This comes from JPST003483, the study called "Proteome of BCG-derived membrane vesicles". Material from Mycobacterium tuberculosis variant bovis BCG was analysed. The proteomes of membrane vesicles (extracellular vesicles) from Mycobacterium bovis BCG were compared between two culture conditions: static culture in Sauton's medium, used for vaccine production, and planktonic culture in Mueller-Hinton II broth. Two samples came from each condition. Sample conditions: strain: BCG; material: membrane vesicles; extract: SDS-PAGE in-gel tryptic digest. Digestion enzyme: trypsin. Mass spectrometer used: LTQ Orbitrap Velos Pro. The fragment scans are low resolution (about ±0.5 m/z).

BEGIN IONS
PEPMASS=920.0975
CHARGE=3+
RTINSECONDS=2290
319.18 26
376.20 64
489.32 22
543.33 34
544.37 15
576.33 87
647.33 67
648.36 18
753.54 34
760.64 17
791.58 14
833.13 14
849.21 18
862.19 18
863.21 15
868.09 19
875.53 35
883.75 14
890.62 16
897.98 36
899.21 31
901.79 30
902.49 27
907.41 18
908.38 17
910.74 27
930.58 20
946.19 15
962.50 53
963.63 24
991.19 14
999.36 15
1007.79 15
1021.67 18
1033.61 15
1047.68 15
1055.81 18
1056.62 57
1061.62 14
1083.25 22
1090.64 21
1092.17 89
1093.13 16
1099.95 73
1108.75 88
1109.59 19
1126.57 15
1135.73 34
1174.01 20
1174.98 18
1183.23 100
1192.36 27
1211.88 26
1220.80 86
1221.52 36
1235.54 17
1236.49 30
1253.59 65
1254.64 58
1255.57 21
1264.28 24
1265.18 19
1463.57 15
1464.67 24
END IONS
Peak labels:
  319.18 y3+ +SGR
  376.20 y4+ +G
  489.32 y5+ +L
  576.33 y6+ +S
  647.33 y7+ +A
  875.53 y9+ +DI
  962.50 y10+ +S
  1061.62 y11+ +V
  753.54 y15++
  907.41 y18++ +SGY
  1007.79 y20++ +SN
  1108.75 y22++ +SD
  543.33 b5+
  1253.59 b12+
  1463.57 b14+ +PI
  1056.62 b20++
  1092.17 b21++ +A
  1135.73 b22++ +S
  1192.36 b23++ +L
  1220.80 b24++ +G
  1264.28 b25++ +S
  1235.54 b12-H2O+
  1236.49 b12-NH3+
  991.19 b19-H2O++
  1047.68 b20-H2O++
  1126.57 b22-H2O++
  1183.23 b23-H2O++
  544.37 b5+ iso1
  963.63 y10+ iso1
  1254.64 b12+ iso1
Candidate sequences:
1) DAENISDSNSGYPIYAVSDIASLGSGR (prob. 0.99)
Error: -0.8 ppm
Intensity explained: 62%
Bond coverage: 14 of 26
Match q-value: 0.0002
Measured neutral mass: 2757.271 Da